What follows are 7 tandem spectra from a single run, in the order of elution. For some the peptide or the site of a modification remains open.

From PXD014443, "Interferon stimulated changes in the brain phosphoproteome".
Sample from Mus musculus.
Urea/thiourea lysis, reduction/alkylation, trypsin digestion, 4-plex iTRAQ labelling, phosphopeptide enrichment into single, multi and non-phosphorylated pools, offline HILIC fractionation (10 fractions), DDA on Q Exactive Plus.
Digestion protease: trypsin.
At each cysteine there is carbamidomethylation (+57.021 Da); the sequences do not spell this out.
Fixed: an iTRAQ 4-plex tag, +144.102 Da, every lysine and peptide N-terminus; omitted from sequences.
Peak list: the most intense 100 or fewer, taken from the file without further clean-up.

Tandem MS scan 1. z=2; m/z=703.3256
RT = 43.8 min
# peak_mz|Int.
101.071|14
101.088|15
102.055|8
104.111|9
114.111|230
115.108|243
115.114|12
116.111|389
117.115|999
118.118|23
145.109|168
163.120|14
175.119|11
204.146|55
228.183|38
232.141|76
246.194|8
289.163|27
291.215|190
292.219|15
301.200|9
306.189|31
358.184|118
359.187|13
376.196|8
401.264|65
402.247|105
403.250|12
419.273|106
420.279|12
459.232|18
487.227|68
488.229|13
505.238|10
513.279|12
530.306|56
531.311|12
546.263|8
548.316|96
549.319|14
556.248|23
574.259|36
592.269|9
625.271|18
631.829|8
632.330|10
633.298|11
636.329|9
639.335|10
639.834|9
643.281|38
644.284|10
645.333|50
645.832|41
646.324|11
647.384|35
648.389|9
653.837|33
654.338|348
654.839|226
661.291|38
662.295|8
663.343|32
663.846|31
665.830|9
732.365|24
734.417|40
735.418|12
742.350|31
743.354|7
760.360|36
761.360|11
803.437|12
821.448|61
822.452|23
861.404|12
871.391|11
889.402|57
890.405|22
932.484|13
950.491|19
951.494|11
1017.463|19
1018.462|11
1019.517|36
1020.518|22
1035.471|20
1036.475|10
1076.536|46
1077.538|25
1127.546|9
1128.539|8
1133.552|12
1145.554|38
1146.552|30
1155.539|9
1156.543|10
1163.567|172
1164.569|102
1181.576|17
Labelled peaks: 117.115 tag reporter, 116.111 tag reporter, 654.338 precursor-H3PO4²⁺, 115.108 tag reporter, 114.111 tag reporter, 654.839 precursor-H3PO4²⁺ iso1, 291.215 y1, 145.109 cleaved tag, 358.184 b3-H3PO4, 419.273 y2, 402.247 y2-NH3, 548.316 y3, 232.141 b1, 487.227 b4-H3PO4, 401.264 y2-H2O, 821.448 y6, 889.402 b8-H3PO4, 530.306 y3-H2O, 204.146 a1, 1076.536 y9-H3PO4, 734.417 y5, 661.291 b6-H3PO4, 1019.517 y8-H3PO4, 760.360 b7-H3PO4, 574.259 b5-H3PO4, 647.384 y4, 289.163 b2, 1077.538 y9-H3PO4 iso1, 822.452 y6 iso1, 118.118 tag reporter iso1, 890.405 b8-H3PO4 iso1, 1020.518 y8-H3PO4 iso1, 1017.463 b9-H3PO4, 950.491 y7, 292.219 y1 iso1, 101.071 immonium Q, 549.319 y3 iso1, 932.484 y7-H2O, 488.229 b4-H3PO4 iso1, 359.187 b3-H3PO4 iso1, 115.114 tag reporter, 803.437 y6-H2O, 420.279 y2 iso1, 531.311 y3-H2O iso1, 403.250 y2-NH3 iso1, 735.418 y5 iso1, 1018.462 b9-H3PO4 iso1, 761.360 b7-H3PO4 iso1, 951.494 y7 iso1, 648.389 y4 iso1, 662.295 b6-H3PO4 iso1, 102.055 immonium E
ID: SGS[+79.9663]ESSVEQK (good)

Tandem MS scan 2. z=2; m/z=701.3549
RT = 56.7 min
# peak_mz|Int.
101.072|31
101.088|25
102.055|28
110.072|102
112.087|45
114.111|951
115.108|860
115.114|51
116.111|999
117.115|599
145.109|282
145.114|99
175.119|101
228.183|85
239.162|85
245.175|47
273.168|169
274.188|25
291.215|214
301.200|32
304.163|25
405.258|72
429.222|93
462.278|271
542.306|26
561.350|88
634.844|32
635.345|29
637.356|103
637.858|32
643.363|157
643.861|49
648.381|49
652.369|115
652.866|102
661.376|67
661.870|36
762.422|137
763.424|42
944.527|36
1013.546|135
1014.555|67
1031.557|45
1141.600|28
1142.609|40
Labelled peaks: 116.111 tag reporter, 114.111 tag reporter, 115.108 tag reporter, 117.115 tag reporter, 145.109 cleaved tag, 462.278 y3, 291.215 y1, 273.168 b1, 762.422 y7, 652.369 precursor-H3PO4²⁺, 652.866 precursor-H3PO4²⁺ iso1, 429.222 b3-H3PO4, 561.350 y4, 405.258 y2, 115.114 tag reporter, 648.381 y5, 245.175 a1, 1031.557 y10-H3PO4, 763.424 y7 iso1, 944.527 y9-H3PO4, 101.072 immonium Q, 542.306 b4-H3PO4, 274.188 y1-NH3
ID: QSS[+79.9663]LGGSVGNK (fair) / QS[+79.9663]SLGGSVGNK (speculative)
Same sequence; the site is what is uncertain.

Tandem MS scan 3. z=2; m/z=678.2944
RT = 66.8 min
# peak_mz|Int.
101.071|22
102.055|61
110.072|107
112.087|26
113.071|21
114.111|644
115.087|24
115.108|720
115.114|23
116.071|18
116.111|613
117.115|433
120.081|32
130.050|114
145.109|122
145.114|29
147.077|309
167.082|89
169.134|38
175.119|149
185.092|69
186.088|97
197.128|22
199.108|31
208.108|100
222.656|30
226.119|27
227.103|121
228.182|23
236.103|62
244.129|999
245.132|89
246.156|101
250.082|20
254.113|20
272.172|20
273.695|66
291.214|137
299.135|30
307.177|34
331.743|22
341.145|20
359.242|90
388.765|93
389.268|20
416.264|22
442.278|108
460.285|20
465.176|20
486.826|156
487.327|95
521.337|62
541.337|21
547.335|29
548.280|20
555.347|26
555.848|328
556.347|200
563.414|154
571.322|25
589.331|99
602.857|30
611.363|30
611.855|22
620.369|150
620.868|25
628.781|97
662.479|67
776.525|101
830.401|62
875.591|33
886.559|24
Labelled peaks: 244.129 y2, 115.108 tag reporter, 114.111 tag reporter, 116.111 tag reporter, 117.115 tag reporter, 147.077 y1, 145.109 cleaved tag, 227.103 y2-NH3, 130.050 y1-NH3, 442.278 b3-H2O, 246.156 b1, 589.331 b4, 359.242 b2, 167.082 int(PS-H2O), 245.132 y2 iso1, 185.092 int(PS), 830.401 b7-H3PO4, 102.055 immonium E, 226.119 y2-H2O, 571.322 b4-H2O, 115.114 tag reporter, 101.071 immonium Q, 460.285 b3
ID: TLTEGDS[+79.9663]PSPQ (fair) / TLTEGDSPS[+79.9663]PQ (speculative)
Same sequence; the site is what is uncertain.

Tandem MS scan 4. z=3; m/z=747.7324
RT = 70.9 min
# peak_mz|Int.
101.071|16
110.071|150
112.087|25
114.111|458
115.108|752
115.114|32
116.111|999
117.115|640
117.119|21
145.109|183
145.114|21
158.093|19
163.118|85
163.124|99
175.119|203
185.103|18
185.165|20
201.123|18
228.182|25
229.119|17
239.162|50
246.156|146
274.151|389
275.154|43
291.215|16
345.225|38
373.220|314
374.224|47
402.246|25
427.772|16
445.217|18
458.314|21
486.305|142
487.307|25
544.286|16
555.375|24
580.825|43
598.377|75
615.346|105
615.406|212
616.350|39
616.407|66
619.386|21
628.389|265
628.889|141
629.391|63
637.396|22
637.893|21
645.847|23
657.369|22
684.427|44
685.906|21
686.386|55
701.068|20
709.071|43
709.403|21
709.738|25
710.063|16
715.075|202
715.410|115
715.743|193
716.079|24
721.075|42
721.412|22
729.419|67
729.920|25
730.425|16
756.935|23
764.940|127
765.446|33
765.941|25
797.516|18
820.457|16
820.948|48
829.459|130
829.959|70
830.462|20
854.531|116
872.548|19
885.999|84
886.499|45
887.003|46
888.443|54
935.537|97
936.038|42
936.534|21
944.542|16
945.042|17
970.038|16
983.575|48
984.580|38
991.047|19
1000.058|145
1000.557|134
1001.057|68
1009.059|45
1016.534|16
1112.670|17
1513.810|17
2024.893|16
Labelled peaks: 116.111 tag reporter, 115.108 tag reporter, 117.115 tag reporter, 114.111 tag reporter, 274.151 b1, 373.220 b2, 628.389 y9-H3PO4²⁺, 615.406 y4, 175.119 y1, 715.075 precursor-H3PO4³⁺, 715.743 precursor-H3PO4³⁺ iso2, 145.109 cleaved tag, 246.156 a1, 486.305 b3, 628.889 y9-H3PO4²⁺ iso1, 829.459 y13-H3PO4²⁺, 764.940 y12-H3PO4²⁺, 854.531 y7-H3PO4, 715.410 precursor-H3PO4³⁺ iso1, 615.346 b4, 935.537 y15-H3PO4²⁺, 885.999 y14-H3PO4²⁺, 598.377 y4-NH3, 829.959 y13-H3PO4²⁺ iso1, 729.419 y11-H3PO4²⁺, 616.407 y4 iso1, 629.391 y9-H3PO4²⁺ iso2, 686.386 b5, 888.443 b7, 983.575 y8-H3PO4, 374.224 b2 iso1, 887.003 y14-H3PO4²⁺ iso2, 886.499 y14-H3PO4²⁺ iso1, 684.427 y5-H3PO4, 580.825 b8²⁺, 275.154 b1 iso1, 936.038 y15-H3PO4²⁺ iso1, 616.350 b4 iso1, 345.225 a2, 984.580 y8-H3PO4 iso1, 765.446 y12-H3PO4²⁺ iso1, 115.114 tag reporter, 487.307 b3 iso1, 765.941 y12-H3PO4²⁺ iso2, 402.246 int(KE), 112.087 immonium R-NH3, 729.920 y11-H3PO4²⁺ iso1, 716.079 precursor-H3PO4³⁺ iso3, 117.119 tag reporter, 936.534 y15-H3PO4²⁺ iso2, 458.314 a3, 685.906 y10-H3PO4²⁺, 830.462 y13-H3PO4²⁺ iso2, 158.093 y1-NH3, 797.516 y6-H3PO4, 730.425 y11-H3PO4²⁺ iso2, 427.772 y7-H3PO4²⁺
ID: EVIEASDKEGLS[+79.9663]PAKR (firm)

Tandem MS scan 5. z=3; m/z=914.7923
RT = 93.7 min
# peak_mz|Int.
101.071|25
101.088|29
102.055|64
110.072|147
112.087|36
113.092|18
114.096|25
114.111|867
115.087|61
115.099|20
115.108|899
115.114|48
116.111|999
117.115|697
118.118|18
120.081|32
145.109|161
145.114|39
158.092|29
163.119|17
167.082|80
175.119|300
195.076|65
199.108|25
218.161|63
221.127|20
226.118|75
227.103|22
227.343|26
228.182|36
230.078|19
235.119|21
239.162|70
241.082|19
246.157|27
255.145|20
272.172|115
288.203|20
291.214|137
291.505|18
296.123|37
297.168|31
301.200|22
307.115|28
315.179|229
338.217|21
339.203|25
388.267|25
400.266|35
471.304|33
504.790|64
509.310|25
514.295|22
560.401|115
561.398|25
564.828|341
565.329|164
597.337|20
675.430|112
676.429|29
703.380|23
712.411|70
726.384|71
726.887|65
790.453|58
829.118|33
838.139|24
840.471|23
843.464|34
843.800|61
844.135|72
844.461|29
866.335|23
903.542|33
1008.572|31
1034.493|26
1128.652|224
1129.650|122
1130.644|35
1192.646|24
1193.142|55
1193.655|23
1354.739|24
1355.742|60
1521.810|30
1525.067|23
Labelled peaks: 116.111 tag reporter, 115.108 tag reporter, 114.111 tag reporter, 117.115 tag reporter, 564.828 y8²⁺, 175.119 y1, 315.179 b2-H3PO4, 1128.652 y8, 565.329 y8²⁺ iso1, 145.109 cleaved tag, 1129.650 y8 iso1, 560.401 y3, 675.430 y4, 226.118 int(PQ), 712.411 int(PLKDN), 102.055 immonium E, 218.161 a1, 790.453 y5, 115.114 tag reporter, 112.087 immonium R-NH3, 1130.644 y8 iso2, 903.542 y6, 676.429 y4 iso1, 158.092 y1-NH3, 246.157 b1, 101.071 immonium Q, 339.203 int(PQL), 199.108 int(PE-CO), 1354.739 y10, 227.103 int(PE), 338.217 y4²⁺, 230.078 int(DN), 118.118 tag reporter iso1
ID: TS[+79.9663]PLKDNPS[+79.9663]PEPQLDDIKR (firm)

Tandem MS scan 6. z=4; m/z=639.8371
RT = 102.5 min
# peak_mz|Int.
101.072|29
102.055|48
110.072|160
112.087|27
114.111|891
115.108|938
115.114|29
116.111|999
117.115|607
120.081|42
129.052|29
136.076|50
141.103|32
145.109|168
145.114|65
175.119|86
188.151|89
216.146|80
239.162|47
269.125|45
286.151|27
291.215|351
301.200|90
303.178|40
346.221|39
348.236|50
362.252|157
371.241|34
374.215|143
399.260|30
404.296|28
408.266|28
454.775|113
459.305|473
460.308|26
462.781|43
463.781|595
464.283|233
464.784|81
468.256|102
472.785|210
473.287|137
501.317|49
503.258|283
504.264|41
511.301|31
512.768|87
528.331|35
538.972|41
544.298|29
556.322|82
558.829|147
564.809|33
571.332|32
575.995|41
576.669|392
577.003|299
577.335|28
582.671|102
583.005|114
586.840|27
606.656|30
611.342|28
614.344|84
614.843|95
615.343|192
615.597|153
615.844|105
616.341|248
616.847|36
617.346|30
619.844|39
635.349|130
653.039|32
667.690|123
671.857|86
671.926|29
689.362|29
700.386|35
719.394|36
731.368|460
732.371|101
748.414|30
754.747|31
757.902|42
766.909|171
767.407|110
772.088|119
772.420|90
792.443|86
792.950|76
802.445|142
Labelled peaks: 116.111 tag reporter, 115.108 tag reporter, 114.111 tag reporter, 117.115 tag reporter, 463.781 y7-H3PO4²⁺, 459.305 y3, 731.368 b6, 291.215 y1, 503.258 b4, 616.341 b5, 464.283 y7-H3PO4²⁺ iso1, 615.343 precursor-H3PO4⁴⁺, 766.909 b12²⁺, 145.109 cleaved tag, 362.252 y2, 615.597 precursor-H3PO4⁴⁺ iso1, 558.829 b8²⁺, 374.215 b3, 767.407 b12²⁺ iso1, 615.844 precursor-H3PO4⁴⁺ iso2, 732.371 b6 iso1, 614.843 y10-H3PO4²⁺ iso1, 188.151 a1, 512.768 y7²⁺, 671.857 y11-H3PO4²⁺, 614.344 y10-H3PO4²⁺, 464.784 y7-H3PO4²⁺ iso2, 216.146 b1, 501.317 int(DIK), 102.055 immonium E, 757.902 b12-H2O²⁺, 504.264 b4 iso1, 303.178 b2, 346.221 a3, 700.386 b11-H2O²⁺, 528.331 y4-H3PO4, 564.809 y9-H3PO4²⁺, 399.260 y6-H3PO4²⁺, 617.346 b5 iso1, 606.656 b14³⁺, 115.114 tag reporter, 112.087 immonium R-NH3, 286.151 int(ER), 460.308 y3 iso1
ID: ASAELDIKDVSDERLS[+79.9663]PAK (good) / ASAELDIKDVS[+79.9663]DERLSPAK (speculative)
Same sequence; the site is what is uncertain.

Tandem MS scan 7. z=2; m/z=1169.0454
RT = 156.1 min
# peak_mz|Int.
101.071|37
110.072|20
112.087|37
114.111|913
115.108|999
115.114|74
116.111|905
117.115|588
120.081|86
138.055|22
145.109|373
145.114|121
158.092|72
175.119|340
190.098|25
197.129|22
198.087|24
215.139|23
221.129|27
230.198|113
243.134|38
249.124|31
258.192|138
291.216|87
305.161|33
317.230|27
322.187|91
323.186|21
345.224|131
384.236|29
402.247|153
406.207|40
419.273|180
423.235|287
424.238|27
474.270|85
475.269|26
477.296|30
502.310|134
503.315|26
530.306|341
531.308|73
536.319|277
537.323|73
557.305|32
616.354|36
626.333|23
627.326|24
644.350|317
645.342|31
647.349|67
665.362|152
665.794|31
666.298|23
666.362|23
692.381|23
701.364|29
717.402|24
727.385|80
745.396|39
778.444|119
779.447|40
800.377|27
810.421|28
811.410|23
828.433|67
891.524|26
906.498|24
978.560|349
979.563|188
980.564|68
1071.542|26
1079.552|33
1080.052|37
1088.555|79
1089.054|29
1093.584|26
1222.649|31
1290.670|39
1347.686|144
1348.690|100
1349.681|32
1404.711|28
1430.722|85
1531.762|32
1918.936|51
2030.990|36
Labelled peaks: 115.108 tag reporter, 114.111 tag reporter, 116.111 tag reporter, 117.115 tag reporter, 145.109 cleaved tag, 978.560 y8, 530.306 b4, 175.119 y1, 644.350 b5, 423.235 y3, 536.319 y4, 979.563 y8 iso1, 402.247 b3, 665.362 y5, 1347.686 y12-H3PO4, 258.192 b1, 502.310 a4, 345.224 b2, 778.444 y6, 230.198 a1, 1348.690 y12-H3PO4 iso1, 322.187 y2, 120.081 immonium F, 727.385 b6-H2O, 115.114 tag reporter, 531.308 b4 iso1, 537.323 y4 iso1, 158.092 y1-NH3, 980.564 y8 iso2, 828.433 b7-CH4SO, 647.349 y5-H2O, 779.447 y6 iso1, 406.207 y3-NH3, 1290.670 y11-H3PO4, 745.396 b6, 243.134 int(LE), 112.087 immonium R-NH3, 101.071 immonium Q, 616.354 a5, 305.161 y2-NH3, 249.124 int(TF), 384.236 b3-H2O, 221.129 int(TF-CO), 424.238 y3 iso1, 317.230 a2, 1093.584 y9, 503.315 a4 iso1, 891.524 y7, 627.326 b5-NH3, 717.402 a6, 215.139 int(IT), 626.333 b5-H2O, 666.362 y5 iso1, 197.129 int(IT-H2O)
ID: LSGQNTM[+15.9949]GS[+79.9663]QDSLLEITFR (firm)